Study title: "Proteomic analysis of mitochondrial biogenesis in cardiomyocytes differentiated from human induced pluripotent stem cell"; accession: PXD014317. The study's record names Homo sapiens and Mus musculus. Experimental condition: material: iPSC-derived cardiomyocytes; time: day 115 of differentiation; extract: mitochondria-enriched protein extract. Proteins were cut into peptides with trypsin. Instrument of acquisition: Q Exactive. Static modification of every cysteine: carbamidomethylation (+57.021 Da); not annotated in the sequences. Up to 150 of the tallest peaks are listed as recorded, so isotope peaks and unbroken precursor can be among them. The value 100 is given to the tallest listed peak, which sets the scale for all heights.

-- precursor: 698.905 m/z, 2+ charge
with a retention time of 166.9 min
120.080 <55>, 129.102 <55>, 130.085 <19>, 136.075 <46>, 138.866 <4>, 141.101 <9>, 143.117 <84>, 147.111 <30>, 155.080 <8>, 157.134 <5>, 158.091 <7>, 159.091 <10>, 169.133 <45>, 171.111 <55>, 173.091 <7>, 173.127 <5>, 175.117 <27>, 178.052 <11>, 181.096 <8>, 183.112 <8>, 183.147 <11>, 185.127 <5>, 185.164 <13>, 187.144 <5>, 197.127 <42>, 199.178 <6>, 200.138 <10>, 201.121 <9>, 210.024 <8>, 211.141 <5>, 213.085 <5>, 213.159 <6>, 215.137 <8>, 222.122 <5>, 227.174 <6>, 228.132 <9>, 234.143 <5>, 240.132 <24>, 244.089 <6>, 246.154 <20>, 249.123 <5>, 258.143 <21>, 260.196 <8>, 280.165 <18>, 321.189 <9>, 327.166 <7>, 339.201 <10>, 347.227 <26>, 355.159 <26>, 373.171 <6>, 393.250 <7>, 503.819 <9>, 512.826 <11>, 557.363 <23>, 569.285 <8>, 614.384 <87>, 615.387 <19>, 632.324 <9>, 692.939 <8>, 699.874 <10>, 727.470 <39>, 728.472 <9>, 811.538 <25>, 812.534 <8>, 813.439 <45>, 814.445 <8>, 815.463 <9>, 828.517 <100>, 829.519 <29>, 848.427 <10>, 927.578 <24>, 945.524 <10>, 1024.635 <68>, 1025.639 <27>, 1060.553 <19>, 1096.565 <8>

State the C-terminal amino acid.
K, lysine.

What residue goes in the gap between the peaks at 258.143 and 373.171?
The gap equals 115.028 and corresponds to aspartate (D), which has a residue mass of 115.027.

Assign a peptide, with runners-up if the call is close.
* GLSDPVTIGPITVK: 99%

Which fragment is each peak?
129.102 y_1-H2O
130.085 y_1-NH3
143.117 a_2
147.111 y_1
155.080 int GP
169.133 int PV-CO
171.111 b_2
173.127 int LS-CO
183.112 int LS-H2O
187.144 int TI-CO
197.127 int PV
201.121 int LS
213.085 int DP
215.137 int TI
240.132 b_3-H2O
258.143 b_3
347.227 y_3
355.159 b_4-H2O
373.171 b_4
503.819 y_10-H2O 2+
512.826 y_10 2+
557.363 y_5
569.285 b_6
614.384 y_6
615.387 y_6 M+1
727.470 y_7
728.472 y_7 M+1
828.517 y_8
829.519 y_8 M+1
927.578 y_9
1024.635 y_10
1025.639 y_10 M+1

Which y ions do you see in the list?
y1, y3, y5, y6, y7, y8, y9 and y10.